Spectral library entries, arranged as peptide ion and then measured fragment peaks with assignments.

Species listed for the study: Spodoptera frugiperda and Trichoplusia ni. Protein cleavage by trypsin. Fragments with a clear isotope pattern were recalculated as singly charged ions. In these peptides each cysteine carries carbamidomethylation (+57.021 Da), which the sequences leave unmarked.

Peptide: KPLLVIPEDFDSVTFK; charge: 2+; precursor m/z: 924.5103
#1 120.08, 2664 = F immonium
#2 129.10, 5288 = y1-H2O
#3 130.09, 1836 = y1-NH3
#4 131.12, 3245
#5 136.08, 2202
#6 147.11, 4041 = y1
#7 173.13, 1263 = int(VT-CO)
#8 175.12, 964
#9 183.11, 1417 = int(VT-H2O)
#10 183.15, 2178 = int(PL-CO)
#11 201.12, 1521 = int(VT)
#12 211.14, 4832 = int(PL)
#13 226.15, 3020 = b2
#14 227.18, 1000 = int(LL)
#15 244.07, 869
#16 246.13, 932
#17 257.09, 1240
#18 262.14, 1184
#19 266.15, 1625
#20 274.12, 3977
#21 284.16, 3198
#22 294.18, 2791 = y2
#23 304.20, 1199
#24 321.23, 4353 = b3-H2O
#25 324.23, 7119 = int(PLL)
#26 339.24, 4214 = b3
#27 342.13, 3125
#28 349.17, 2795
#29 357.16, 3357
#30 361.15, 920
#31 375.17, 2102
#32 395.23, 3340 = y3
#33 395.30, 1719
#34 423.30, 4385 = int(PLLV)
#35 432.19, 1021
#36 452.32, 3921 = b4
#37 462.26, 2002
#38 489.20, 897 = int(PEDF)
#39 494.30, 908 = y4
#40 523.40, 1212 = a5
#41 536.38, 1041 = int(PLLVI)
#42 551.39, 4873 = b5
#43 581.33, 3010 = y5
#44 604.22, 3586 = int(PEDFD)
#45 625.32, 2136
#46 636.48, 1353 = a6
#47 664.47, 5562 = b6
#48 668.41, 2031
#49 673.24, 912
#50 691.25, 1032 = int(PEDFDS)
#51 772.39, 1074
#52 843.42, 1747 = y7
#53 873.36, 1030
#54 958.45, 845 = y8
#55 987.47, 1418
#56 1074.51, 2441
#57 1184.55, 10000 = y10
#58 1187.59, 1098
#59 1297.63, 3264 = y11
#60 1302.62, 1405
#61 1373.66, 2031
#62 1396.70, 1411 = y12
#63 1509.78, 962 = y13
#64 1849.02, 1255
Certainty: 0.99

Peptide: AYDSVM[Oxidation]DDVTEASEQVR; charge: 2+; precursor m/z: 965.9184
#1 110.07, 1098
#2 120.08, 989
#3 129.10, 794
#4 131.12, 876
#5 136.08, 3518 = Y immonium
#6 147.11, 807
#7 169.13, 1331
#8 174.05, 1068
#9 175.12, 3940 = y1
#10 197.13, 1456
#11 203.07, 1322 = int(DS)
#12 207.11, 5024 = a2
#13 228.13, 1371 = int(QV)
#14 230.11, 2837
#15 235.11, 3745 = b2
#16 247.11, 836 = int(VM[Oxidation])
#17 249.12, 829
#18 256.09, 1305
#19 261.16, 1095
#20 263.07, 1219 = int(M[Oxidation]D)
#21 274.10, 1316
#22 274.19, 920 = y2
#23 279.10, 1313 = int(YD)
#24 284.12, 1758
#25 313.12, 5122
#26 332.16, 1149
#27 344.12, 913
#28 344.16, 4131
#29 348.12, 790 = int(YDS-H2O)
#30 350.13, 2654 = b3
#31 355.16, 739
#32 366.13, 726 = int(YDS)
#33 378.10, 1829 = int(M[Oxidation]DD)
#34 402.25, 1636 = y3
#35 419.16, 3208 = b4-H2O
#36 428.23, 4236
#37 431.16, 708
#38 437.17, 1554 = b4
#39 440.18, 953
#40 445.25, 1534
#41 449.17, 880 = int(DSVM[Oxidation])
#42 457.20, 1960
#43 477.16, 755
#44 490.23, 1538
#45 509.24, 6973
#46 518.22, 922 = b5-H2O
#47 531.29, 889 = y4
#48 618.32, 3003 = y5
#49 653.32, 959
#50 689.36, 4766 = y6
#51 728.34, 654
#52 800.38, 723
#53 818.40, 3511 = y7
#54 874.40, 1639
#55 919.45, 10000 = y8
#56 987.49, 740
#57 1018.52, 4338 = y9
#58 1133.54, 4136 = y10
#59 1188.55, 750
#60 1248.57, 5908 = y11
#61 1257.59, 1445
#62 1331.61, 7393 = y12-CH4SO
#63 1395.61, 2817 = y12
#64 1430.69, 767
Certainty: 0.99

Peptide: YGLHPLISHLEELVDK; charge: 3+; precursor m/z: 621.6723
#1 110.07, 10000 = H immonium
#2 120.08, 5732
#3 129.10, 3352 = y1-H2O
#4 130.09, 2766 = y1-NH3
#5 136.08, 3152 = Y immonium
#6 143.12, 983 = int(GL-CO)
#7 147.11, 4060 = y1
#8 171.11, 2957 = int(GL)
#9 173.13, 515 = int(IS-CO)
#10 175.12, 951
#11 183.15, 1626 = int(PL-CO)
#12 197.13, 491
#13 199.11, 1298
#14 201.12, 834 = int(IS)
#15 211.14, 1913 = int(PL)
#16 215.14, 775 = int(LE-CO)
#17 217.13, 1526
#18 221.09, 827 = b2
#19 223.16, 599 = int(LH-CO)
#20 226.12, 1202
#21 228.11, 471
#22 229.12, 719
#23 233.16, 712
#24 235.12, 463 = int(HP)
#25 243.13, 789 = int(LE)
#26 244.13, 490 = y2-H2O
#27 245.13, 1171
#28 251.15, 973 = int(LH)
#29 262.14, 3074 = y2
#30 308.17, 597 = int(GLH)
#31 310.18, 1334
#32 344.18, 902 = y3-NH3
#33 346.18, 908
#34 361.21, 873 = y3
#35 372.18, 903 = int(LEE)
#36 441.22, 717
#37 443.24, 1681 = a4
#38 471.24, 2007 = b4
#39 548.32, 542 = int(PLISH)
#40 554.30, 646
#41 592.31, 1819
#42 603.33, 917 = y5
#43 709.35, 568
#44 732.38, 1100 = y6
#45 784.39, 2197
#46 794.48, 509
#47 845.46, 1400 = y7
#48 863.48, 689 = b8-H2O
#49 881.49, 1033 = b8
#50 897.47, 1903
#51 919.49, 1526
#52 982.52, 1235 = y8
#53 990.56, 654 = a9
#54 1018.55, 1023 = b9
#55 1032.57, 580
#56 1044.54, 1929
#57 1056.55, 598
#58 1069.55, 1378 = y9
#59 1131.63, 847 = b10
#60 1141.60, 956
#61 1260.67, 886 = b11
#62 1361.73, 544 = a12
#63 1389.71, 2101 = b12
#64 1392.77, 1655 = y12
Certainty: 0.99

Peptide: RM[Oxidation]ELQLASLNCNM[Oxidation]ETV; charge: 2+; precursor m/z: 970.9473
#1 110.07, 1214
#2 118.09, 1054 = y1
#3 129.10, 1096
#4 133.04, 1163 = C(cam) immonium
#5 136.08, 1307
#6 147.11, 801
#7 173.13, 910
#8 175.12, 1679
#9 185.09, 926
#10 201.12, 1203 = y2-H2O
#11 213.09, 1495
#12 219.13, 1406 = y2
#13 228.13, 837
#14 230.11, 1161
#15 258.11, 1115
#16 259.07, 958
#17 262.09, 2624
#18 275.08, 2472
#19 277.09, 2944
#20 279.13, 10000
#21 312.15, 972
#22 321.18, 952
#23 327.13, 913
#24 378.13, 1043 = int(M[Oxidation]ET)
#25 391.13, 1597 = int(NM[Oxidation]E)
#26 402.25, 843
#27 422.12, 1366 = int(CNM[Oxidation])
#28 433.19, 1907 = b3
#29 477.20, 848 = y4-H2O
#30 482.27, 846 = b4-CH4SO
#31 536.16, 1255 = int(NCNM[Oxidation])
#32 546.27, 2113 = b4
#33 551.16, 798 = int(CNM[Oxidation]E)
#34 610.33, 2944 = b5-CH4SO
#35 645.33, 1045
#36 674.33, 3778 = b5
#37 695.42, 2441
#38 714.42, 1034
#39 723.42, 2905 = b6-CH4SO
#40 759.42, 2359 = a6
#41 766.46, 2543
#42 787.41, 4264 = b6
#43 794.45, 6178 = b7-CH4SO
#44 830.45, 1590 = a7
#45 853.49, 910
#46 858.45, 6415 = b7
#47 881.49, 2401 = b8-CH4SO
#48 927.47, 1346 = b8-H2O
#49 945.48, 2370 = b8
#50 953.56, 888
#51 966.57, 3497
#52 994.57, 3252 = b9-CH4SO
#53 1030.58, 2585 = a9
#54 1058.57, 2895 = b9
#55 1080.62, 924
#56 1108.62, 4003 = b10-CH4SO
#57 1172.61, 2492 = b10
#58 1240.65, 1490
#59 1268.64, 1162 = b11-CH4SO
#60 1332.64, 1149 = b11
#61 1382.62, 965
#62 1382.69, 1817 = b12-CH4SO
#63 1446.68, 743 = b12
#64 1512.70, 744
Certainty: 0.99